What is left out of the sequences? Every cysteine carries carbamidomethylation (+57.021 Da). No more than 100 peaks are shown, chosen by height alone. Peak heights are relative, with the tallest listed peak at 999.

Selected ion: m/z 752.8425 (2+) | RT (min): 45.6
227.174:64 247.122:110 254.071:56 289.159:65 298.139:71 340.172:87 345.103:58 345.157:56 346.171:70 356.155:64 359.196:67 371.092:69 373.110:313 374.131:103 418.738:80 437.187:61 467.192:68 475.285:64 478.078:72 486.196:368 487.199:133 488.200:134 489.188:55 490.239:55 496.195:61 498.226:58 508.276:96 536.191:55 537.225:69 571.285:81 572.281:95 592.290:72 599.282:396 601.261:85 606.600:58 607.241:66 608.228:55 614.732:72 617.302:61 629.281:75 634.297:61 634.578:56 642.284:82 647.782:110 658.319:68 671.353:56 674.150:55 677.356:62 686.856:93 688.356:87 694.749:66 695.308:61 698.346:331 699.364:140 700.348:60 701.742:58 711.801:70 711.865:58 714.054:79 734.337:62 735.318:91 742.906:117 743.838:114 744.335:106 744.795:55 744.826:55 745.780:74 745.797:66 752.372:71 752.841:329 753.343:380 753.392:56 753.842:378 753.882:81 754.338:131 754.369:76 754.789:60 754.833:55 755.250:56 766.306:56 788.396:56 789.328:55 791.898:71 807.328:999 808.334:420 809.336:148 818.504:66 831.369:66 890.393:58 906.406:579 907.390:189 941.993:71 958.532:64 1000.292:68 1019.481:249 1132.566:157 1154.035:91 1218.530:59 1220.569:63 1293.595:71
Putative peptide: PDCLLVGTNMDNR (prob. 90%)
Modifications: only the fixed ones
Theoretical neutral mass: 1503.6810 Da
Matched intensity: 50%
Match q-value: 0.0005
Neutral mass: 1503.670 Da
Cleavage: one end was not made by the enzyme
Residues whose order the peaks leave open: P1-C3, G7-D11, N12-R13
Explained peaks:
y2: 289.159
b3: 373.110
b4: 486.196
b4 iso1: 487.199
a5: 571.285
b5: 599.282
y12-H2O 2+: 695.308
b6: 698.346
precursor-H2O 2+: 743.838
precursor-H2O 2+ iso1: 744.335
precursor 2+: 752.841
precursor 2+ iso1: 753.343
precursor 2+ iso2: 753.842
precursor 2+ iso3: 754.338
y7-H2O: 789.328
y7: 807.328
y7 iso1: 808.334
y7 iso2: 809.336
y8: 906.406
y9: 1019.481
y10: 1132.566

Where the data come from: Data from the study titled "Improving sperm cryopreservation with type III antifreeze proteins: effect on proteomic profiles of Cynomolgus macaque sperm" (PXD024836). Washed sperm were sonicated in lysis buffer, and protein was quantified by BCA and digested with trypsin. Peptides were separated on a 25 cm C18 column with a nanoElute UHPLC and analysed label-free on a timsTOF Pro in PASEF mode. Recorded for this sample: organism: Macaca fascicularis; material: sperm. Cleavage enzyme: trypsin. Instrument | timsTOF Pro.